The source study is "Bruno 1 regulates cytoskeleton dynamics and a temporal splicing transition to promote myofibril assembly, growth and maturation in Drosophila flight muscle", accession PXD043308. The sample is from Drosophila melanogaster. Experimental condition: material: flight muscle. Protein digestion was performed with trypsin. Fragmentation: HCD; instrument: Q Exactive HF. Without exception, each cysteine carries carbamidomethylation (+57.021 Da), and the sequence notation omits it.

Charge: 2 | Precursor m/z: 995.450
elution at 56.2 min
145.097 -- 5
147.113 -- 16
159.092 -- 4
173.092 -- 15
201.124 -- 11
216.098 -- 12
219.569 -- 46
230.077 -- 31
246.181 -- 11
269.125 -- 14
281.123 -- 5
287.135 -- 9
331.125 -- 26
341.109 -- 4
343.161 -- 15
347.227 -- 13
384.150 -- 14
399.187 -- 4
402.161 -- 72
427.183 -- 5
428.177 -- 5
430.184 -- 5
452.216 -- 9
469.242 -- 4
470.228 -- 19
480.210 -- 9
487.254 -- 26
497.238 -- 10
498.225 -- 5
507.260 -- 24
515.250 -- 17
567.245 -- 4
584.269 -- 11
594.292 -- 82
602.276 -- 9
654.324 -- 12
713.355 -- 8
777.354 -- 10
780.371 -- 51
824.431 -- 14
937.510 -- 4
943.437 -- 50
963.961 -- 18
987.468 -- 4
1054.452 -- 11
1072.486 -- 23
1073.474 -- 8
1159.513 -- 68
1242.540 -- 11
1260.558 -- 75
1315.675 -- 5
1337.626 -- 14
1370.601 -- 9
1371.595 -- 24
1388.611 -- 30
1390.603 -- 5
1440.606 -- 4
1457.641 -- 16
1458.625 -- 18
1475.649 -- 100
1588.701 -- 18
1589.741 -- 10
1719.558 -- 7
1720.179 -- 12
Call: ATNDLSQTSEYWSCTVK
Estimated probability: 0.99
Modified residues: only the fixed ones; Formula: C84H128N22O32S; Monoisotopic mass: 1988.8786 Da; Taxon: Drosophila melanogaster
Identified fragments: y12 = 1475.649; y5 = 594.292; y10 = 1260.558; b4 = 402.161; y9 = 1159.513; y6 = 780.371; y7 = 943.437; ND internal = 230.077; y11 = 1388.611; a5 = 487.254; TND internal = 331.125; y4 = 507.260; y11-NH3 = 1371.595; y8 = 1072.486; y12-NH3 = 1458.625; b5 = 515.250; y12-H2O = 1457.641; y1 = 147.113; b2 = 173.092; NDL internal = 343.161; b3-H2O = 269.125; b4-H2O = 384.150; y3 = 347.227; TN internal = 216.098; b6-H2O = 584.269; LS internal = 201.124; y10-H2O = 1242.540; y2 = 246.181; b5-H2O = 497.238; b3 = 287.135; b6 = 602.276; y11-H2O = 1370.601; a2 = 145.097; b5-NH3 = 498.225; imm. W = 159.092